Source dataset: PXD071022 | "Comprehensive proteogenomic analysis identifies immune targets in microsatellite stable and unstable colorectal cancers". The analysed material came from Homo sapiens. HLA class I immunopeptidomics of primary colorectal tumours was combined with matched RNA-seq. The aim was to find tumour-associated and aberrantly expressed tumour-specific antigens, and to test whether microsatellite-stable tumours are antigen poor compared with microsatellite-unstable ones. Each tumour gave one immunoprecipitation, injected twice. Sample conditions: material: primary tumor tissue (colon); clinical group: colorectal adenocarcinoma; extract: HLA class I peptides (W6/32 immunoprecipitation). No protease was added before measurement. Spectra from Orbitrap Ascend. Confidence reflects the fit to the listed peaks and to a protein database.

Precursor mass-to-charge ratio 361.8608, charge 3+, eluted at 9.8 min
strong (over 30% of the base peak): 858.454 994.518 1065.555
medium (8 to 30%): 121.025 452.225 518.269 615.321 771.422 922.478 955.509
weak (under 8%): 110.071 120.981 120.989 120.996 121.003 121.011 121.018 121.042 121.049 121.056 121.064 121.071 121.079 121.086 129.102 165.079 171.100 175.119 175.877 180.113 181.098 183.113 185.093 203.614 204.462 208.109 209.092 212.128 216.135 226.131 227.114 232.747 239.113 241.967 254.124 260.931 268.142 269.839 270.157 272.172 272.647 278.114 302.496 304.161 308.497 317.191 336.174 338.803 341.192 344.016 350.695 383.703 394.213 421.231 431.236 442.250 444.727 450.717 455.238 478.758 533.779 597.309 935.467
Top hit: QPSRPSNRAA [high]
Modifications: none
Elemental formula: C43H74N18O15
Bonds covered: 8 of 9
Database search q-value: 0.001
Organism: Homo sapiens
Peaks accounted for: 208.109 [b2-H2O], 209.092 [b2-NH3], 317.191 [y3], 341.192 [int. PSR], 431.236 [y4], 452.225 [b4-NH3], 455.238 [int. RPSN], 518.269 [y5], 597.309 [y6-H2O], 615.321 [y6], 771.422 [y7], 858.454 [y8], 955.509 [y9], 994.518 [b9]